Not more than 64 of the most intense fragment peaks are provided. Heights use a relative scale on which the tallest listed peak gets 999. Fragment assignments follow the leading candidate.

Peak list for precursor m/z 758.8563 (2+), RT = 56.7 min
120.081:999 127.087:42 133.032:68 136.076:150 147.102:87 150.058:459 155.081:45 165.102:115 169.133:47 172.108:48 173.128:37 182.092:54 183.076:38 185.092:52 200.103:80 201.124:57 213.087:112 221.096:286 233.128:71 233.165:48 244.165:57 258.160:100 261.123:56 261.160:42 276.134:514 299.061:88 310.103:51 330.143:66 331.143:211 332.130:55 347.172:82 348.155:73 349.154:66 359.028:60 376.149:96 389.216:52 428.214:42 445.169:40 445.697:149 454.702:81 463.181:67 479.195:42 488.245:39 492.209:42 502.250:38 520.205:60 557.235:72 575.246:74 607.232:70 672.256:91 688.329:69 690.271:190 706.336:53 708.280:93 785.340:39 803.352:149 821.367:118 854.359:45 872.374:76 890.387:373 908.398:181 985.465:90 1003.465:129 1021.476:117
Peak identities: 150.06 y1+ +M, 221.10 y2+ +A, 349.15 y3+ +Q, 213.09 b2+ +DP, 376.15 b3+ +Y, 463.18 b4+ +S, 520.21 b5+ +G, 607.23 b6+ +S, 708.28 b7+ +T, 821.37 b8+ +I, 908.40 b9+ +S, 1021.48 b10+ +L, 331.14 y3-H2O+, 332.13 y3-NH3+, 479.20 y4-NH3+, 445.17 b4-H2O+, 690.27 b7-H2O+, 803.35 b8-H2O+, 890.39 b9-H2O+, 1003.47 b10-H2O+, 185.09 a2+, 348.16 a3+, 492.21 a5+, 172.11 QA-CO internal, 173.13 IS-CO internal, 200.10 QA internal, 201.12 IS internal, 233.13 PY-CO internal, 233.17 LF-CO internal, 261.12 PY internal, 261.16 LF internal, 276.13 FQ internal, 347.17 FQA internal, 389.22 LFQ internal, 120.08 imm. F, 136.08 imm. Y
Peptide: DPYSGSTISLFQAM (99%)
Modified residues: none
Molecular formula: C67H101N15O23S
Calculated mass: 1515.6915 Da
Backbone bonds with an ion: 12 of 13
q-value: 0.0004
From protein: Plectin (PLEC, Q15149)
Protein positions: 3575-3588
Organism: Homo sapiens
Measured neutral mass: 1515.698 Da

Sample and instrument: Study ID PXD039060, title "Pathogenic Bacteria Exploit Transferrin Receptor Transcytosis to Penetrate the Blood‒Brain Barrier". The sample is from Homo sapiens. Conditions of this sample: strain: HBMEC (human brain microvascular endothelial cells). Enzyme used for proteolysis: trypsin. The mass spectrometer used was Q Exactive HF, with HCD as the fragmentation method.